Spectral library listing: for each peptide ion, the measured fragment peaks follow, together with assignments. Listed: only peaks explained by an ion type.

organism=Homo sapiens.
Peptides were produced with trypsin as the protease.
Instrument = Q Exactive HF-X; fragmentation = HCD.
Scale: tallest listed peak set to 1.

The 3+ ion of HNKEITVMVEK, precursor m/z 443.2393
• 102.055;0.214 "immonium E"
• 104.053;0.115 "immonium M"
• 110.072;0.504 "immonium H"
• 129.102;1.000 "y1-H2O"
• 130.086;0.323 "y1-NH3"
• 147.113;0.618 "y1"
• 173.129;0.206 "internal TV-CO"
• 197.129;0.067 "internal IT-H2O"
• 201.123;0.144 "internal TV"
• 203.122;0.124 "internal VM-CO"
• 215.139;0.065 "internal IT"
• 231.117;0.148 "internal VM"
• 246.122;0.135 "b4-H2O^2+"
• 252.108;0.171 "b2"
• 255.127;0.148 "b4^2+"
• 258.145;0.375 "y2-H2O"
• 276.156;0.425 "y2"
• 311.670;0.186 "b5^2+"
• 332.165;0.074 "internal TVM"
• 353.186;0.099 "b6-H2O^2+"
• 362.194;0.073 "b6^2+"
• 375.223;0.221 "y3"
• 380.209;0.091 "b3"
• 402.723;0.063 "b7-H2O^2+"
• 411.728;0.066 "b7^2+"
• 468.243;0.063 "b8-H2O^2+"
• 491.235;0.139 "b4-H2O"
• 506.264;0.395 "y4"
• 605.334;0.230 "y5"
• 706.381;0.255 "y6"
P(correct): 99%

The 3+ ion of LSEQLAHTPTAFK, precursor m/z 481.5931
• 101.071;0.295 "immonium Q"
• 102.055;0.218 "immonium E"
• 110.072;0.728 "immonium H"
• 120.081;0.716 "immonium F"
• 129.102;1.000 "y1-H2O"
• 130.086;0.371 "y1-NH3"
• 147.113;0.685 "y1"
• 173.128;0.597 "a2"
• 201.123;0.885 "b2"
• 294.182;0.245 "y2"
• 548.795;0.171 "y10-NH3^2+"
• 563.319;0.337 "y5"
• 656.330;0.191 "y12-H2O^2+"
• 665.338;0.626 "y12^2+"
• 801.421;0.232 "y7"
• 872.455;0.183 "y8"
P(correct): 99%

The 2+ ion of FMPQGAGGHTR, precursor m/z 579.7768
• 84.045;0.089 "immonium Q-NH3"
• 110.072;0.526 "immonium H"
• 112.088;0.090 "immonium R-NH3"
• 120.081;0.135 "immonium F"
• 158.092;0.148 "y1-NH3"
• 175.119;0.758 "y1"
• 251.121;0.359 "a2"
• 383.686;0.101 "y8-NH3^2+"
• 392.194;0.150 "y8^2+"
• 440.722;1.000 "y9^2+"
• 527.266;0.129 "y5"
• 655.327;0.399 "y7"
• 783.378;0.133 "y8"
• 880.435;0.449 "y9"
P(correct): 99%